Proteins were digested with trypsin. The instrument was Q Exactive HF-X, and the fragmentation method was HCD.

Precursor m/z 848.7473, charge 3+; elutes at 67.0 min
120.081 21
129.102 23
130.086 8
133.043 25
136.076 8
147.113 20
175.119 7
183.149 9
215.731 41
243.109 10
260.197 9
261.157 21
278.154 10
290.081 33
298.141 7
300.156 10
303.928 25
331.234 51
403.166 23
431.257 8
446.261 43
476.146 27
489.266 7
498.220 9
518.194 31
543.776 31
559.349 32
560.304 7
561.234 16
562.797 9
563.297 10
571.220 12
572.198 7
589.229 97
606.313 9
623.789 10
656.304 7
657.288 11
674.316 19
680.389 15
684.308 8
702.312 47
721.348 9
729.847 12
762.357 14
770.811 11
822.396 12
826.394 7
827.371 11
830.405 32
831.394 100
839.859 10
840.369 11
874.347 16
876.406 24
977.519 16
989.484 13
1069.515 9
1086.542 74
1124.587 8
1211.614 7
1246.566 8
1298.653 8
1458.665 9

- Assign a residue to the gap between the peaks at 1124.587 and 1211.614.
  The gap is 87.027, which matches serine (S), residue mass 87.032.

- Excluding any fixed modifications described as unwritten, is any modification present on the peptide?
  Yes, as follows: carbamidomethylation on C13.

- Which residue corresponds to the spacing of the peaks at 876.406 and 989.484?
  The interval measures 113.078 and matches leucine or isoleucine (L/I), residue mass 113.084.

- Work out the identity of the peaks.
  120.081: imm F; 129.102: y1-H2O; 130.086: y1-NH3; 133.043: imm C(cam); 147.113: y1; 261.157: y2; 298.141: internal PAE; 300.156: internal EAV; 431.257: y4; 489.266: b9^2+; 543.776: y10^2+; 560.304: y5; 562.797: b10^2+; 563.297: b10^2+ isotope; 606.313: b11^2+; 623.789: y11^2+; 680.389: b6; 702.312: y13-NH3^2+; 729.847: b13^2+; 762.357: y7; 826.394: b15-NH3^2+; 839.859: y15-H2O^2+; 840.369: y15-NH3^2+; 876.406: y8; 977.519: b9; 989.484: y9; 1069.515: y10-NH3; 1086.542: y10; 1124.587: b10; 1211.614: b11; 1246.566: y11; 1298.653: b12; 1458.665: b13

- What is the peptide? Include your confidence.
  VKAHIMPAEFSSC[+57.0215]PLNSDEAVNK
Certainty: secure

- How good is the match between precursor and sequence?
  Taking 848.7456 as the calculated m/z, the error equals +2.1 ppm.